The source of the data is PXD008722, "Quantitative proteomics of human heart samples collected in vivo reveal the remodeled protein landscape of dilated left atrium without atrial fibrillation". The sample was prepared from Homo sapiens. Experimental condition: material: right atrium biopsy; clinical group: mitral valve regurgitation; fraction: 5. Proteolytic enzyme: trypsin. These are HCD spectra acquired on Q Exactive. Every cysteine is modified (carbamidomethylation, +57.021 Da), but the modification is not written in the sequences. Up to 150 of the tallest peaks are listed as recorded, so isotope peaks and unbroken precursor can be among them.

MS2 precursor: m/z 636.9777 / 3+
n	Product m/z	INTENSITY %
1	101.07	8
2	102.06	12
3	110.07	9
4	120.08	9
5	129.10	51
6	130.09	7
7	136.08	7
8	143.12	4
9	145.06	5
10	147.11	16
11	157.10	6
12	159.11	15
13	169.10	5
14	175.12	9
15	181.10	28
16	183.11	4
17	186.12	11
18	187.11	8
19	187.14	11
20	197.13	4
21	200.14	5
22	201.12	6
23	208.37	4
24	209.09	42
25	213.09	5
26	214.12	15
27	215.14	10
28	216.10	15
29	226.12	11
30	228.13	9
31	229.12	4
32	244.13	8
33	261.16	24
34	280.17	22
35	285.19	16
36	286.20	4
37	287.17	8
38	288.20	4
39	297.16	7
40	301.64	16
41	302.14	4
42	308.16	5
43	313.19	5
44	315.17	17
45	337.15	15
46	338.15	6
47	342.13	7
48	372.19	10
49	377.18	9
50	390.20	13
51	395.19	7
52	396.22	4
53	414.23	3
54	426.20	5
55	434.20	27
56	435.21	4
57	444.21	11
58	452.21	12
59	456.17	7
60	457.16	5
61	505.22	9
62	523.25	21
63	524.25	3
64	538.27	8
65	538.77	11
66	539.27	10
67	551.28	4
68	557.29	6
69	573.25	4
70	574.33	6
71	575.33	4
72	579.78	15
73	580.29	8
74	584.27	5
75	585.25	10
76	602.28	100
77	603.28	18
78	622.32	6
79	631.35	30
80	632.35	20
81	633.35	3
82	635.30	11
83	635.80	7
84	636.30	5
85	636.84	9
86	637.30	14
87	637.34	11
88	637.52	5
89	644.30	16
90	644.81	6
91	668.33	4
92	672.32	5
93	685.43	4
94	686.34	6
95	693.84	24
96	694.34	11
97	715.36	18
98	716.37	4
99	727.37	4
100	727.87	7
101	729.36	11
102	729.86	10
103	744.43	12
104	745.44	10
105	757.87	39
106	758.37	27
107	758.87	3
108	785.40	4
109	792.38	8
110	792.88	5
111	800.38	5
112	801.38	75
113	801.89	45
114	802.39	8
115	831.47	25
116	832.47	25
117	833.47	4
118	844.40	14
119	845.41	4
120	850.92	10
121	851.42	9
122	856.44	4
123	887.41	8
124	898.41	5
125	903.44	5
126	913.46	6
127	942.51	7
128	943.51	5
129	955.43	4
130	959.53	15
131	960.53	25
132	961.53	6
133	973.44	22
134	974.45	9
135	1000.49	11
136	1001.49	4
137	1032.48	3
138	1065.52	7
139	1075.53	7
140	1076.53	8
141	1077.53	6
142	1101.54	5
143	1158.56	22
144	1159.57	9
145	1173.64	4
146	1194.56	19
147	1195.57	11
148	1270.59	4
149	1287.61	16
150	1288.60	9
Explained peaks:
| m/z | ion |
|---|---|
| 147.11 | y1+ +K |
| 261.16 | y2+ +N |
| 390.20 | y3+ +E |
| 505.22 | y4+ +D |
| 602.28 | y5+ +P |
| 301.64 | y5++ |
| 715.36 | y6+ +L |
| 844.40 | y7+ +E |
| 973.44 | y8+ +E |
| 1101.54 | y9+ +K |
| 551.28 | y9++ |
| 1158.56 | y10+ +G |
| 579.78 | y10++ |
| 1287.61 | y11+ +E |
| 644.30 | y11++ |
| 693.84 | y12++ +V |
| 729.36 | y13++ +A |
| 757.87 | y14++ +G |
| 801.38 | y15++ +S |
| 850.92 | y16++ +V |
| 209.09 | b2+ +[Gln->pyro-Glu]-QP |
| 308.16 | b3+ +V |
| 395.19 | b4+ +S |
| 452.21 | b5+ +G |
| 523.25 | b6+ +A |
| 622.32 | b7+ +V |
| 1065.52 | b11+ |
| 1194.56 | b12+ +E |
| 129.10 | y1-H2O+ |
| 130.09 | y1-NH3+ |
| 244.13 | y2-NH3+ |
| 372.19 | y3-H2O+ |
| 584.27 | y5-H2O+ |
| 585.25 | y5-NH3+ |
| 955.43 | y8-H2O+ |
| 635.30 | y11-H2O++ |
| 792.38 | y15-H2O++ |
| 377.18 | b4-H2O+ |
| 434.20 | b5-H2O+ |
| 181.10 | a2+ |
| 280.17 | a3+ |
| 145.06 | int. SG |
| 159.11 | int. VS-CO |
| 169.10 | int. VS-H2O |
| 186.12 | int. GK |
| 187.11 | int. VS |
| 197.13 | int. PV |
| 201.12 | int. VE-CO |
| 213.09 | int. PD |
| 216.10 | int. SGA |
| 228.13 | int. GAV |
| 229.12 | int. VE |
| 297.16 | int. EGK-H2O |
| 315.17 | int. EGK |
| 342.13 | int. PDE |
| 414.23 | int. VEGK |
| 444.21 | int. EGKE |
| 456.17 | int. PDEN |
| 101.07 | imm. Q |
| 102.06 | imm. E |
| 302.14 | y5++ 13C |
| 435.21 | b5-H2O+ 13C |
| 524.25 | b6+ 13C |
| 580.29 | y10++ 13C |
| 603.28 | y5+ 13C |
| 635.80 | y11-H2O++ 13C |
| 636.30 | y11-H2O++ 13C2 |
| 644.81 | y11++ 13C |
| 694.34 | y12++ 13C |
| 716.37 | y6+ 13C |
| 729.86 | y13++ 13C |
| 758.37 | y14++ 13C |
| 758.87 | y14++ 13C2 |
| 792.88 | y15-H2O++ 13C |
| 801.89 | y15++ 13C |
| 802.39 | y15++ 13C2 |
| 845.41 | y7+ 13C |
| 851.42 | y16++ 13C |
| 974.45 | y8+ 13C |
| 1159.57 | y10+ 13C |
| 1195.57 | b12+ 13C |
| 1288.60 | y11+ 13C |
Interpretation: [Gln->pyro-Glu]-QPVSGAVEGKEELPDENK (confidence 0.99)
Modifications: cyclisation to pyroglutamate on the N-terminus | Chemical formula: C81H129N21O32 | Mass error: +0.0 ppm | Explained intensity: 67% | Backbone bonds with an ion: 16 of 17 | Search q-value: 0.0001 | Protein: Caveolae-associated protein 2 (CAVIN2, O95810)